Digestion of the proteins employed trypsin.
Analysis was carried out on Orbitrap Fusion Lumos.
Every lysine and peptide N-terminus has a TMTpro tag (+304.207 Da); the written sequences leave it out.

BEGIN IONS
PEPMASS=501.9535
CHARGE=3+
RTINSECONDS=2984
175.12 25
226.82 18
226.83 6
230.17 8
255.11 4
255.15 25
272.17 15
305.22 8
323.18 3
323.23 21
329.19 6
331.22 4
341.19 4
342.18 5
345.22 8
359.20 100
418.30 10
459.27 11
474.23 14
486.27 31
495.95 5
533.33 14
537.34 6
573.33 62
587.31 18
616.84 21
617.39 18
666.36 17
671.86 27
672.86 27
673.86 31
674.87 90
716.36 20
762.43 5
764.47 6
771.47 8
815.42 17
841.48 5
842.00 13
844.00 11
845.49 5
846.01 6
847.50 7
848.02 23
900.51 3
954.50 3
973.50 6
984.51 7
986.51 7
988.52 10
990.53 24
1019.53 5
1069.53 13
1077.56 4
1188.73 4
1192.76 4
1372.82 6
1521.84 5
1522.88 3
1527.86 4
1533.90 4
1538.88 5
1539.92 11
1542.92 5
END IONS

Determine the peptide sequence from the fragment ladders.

The neutral mass of the precursor (m/z 501.9535, 3+) is 1502.839 Da.

Beginning at water plus a proton (19.018), read the y ions from the C-terminus:
y1 175.12: +156.10 = R
y2 272.17: +97.05 = P
y3 359.20: +87.03 = S
y4 474.23: +115.03 = D
y5 587.31: +113.08 = L/I
y6 716.36: +129.05 = E
y7 815.42: +99.06 = V
Gap from the last y ion to MH+: 688.43 = an unread stretch

The b series goes from the N-terminus, and its starting value is a proton (1.007):
b1 418.30: +417.29 = L/I with the terminal +304.21
b2 533.33: +115.03 = D

Between the cleavages of b 533.33 and y 815.42, by the precursor mass: 156.10 = R

Calculated mass 1502.838 Da; matched peptide IDRVEIDSPR. The ladders do not distinguish L from I.

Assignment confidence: high
Fragment matches:
m/z 359.20: y3
m/z 573.33: b7++
m/z 486.27: y8++
m/z 255.15: y2-NH3
m/z 175.12: y1
m/z 616.84: b8++
m/z 716.36: y6
m/z 587.31: y5
m/z 815.42: y7
m/z 272.17: y2
m/z 474.23: y4
m/z 533.33: b2
m/z 1069.53: y9-NH3
m/z 459.27: b5++
m/z 418.30: b1
m/z 345.22: b3++
m/z 305.22: cleaved tag
m/z 771.47: b4-NH3
m/z 342.18: y3-NH3
m/z 495.95: parent-H2O+++
m/z 341.19: y3-H2O
m/z 954.50: y8-NH3
m/z 900.51: b5-NH3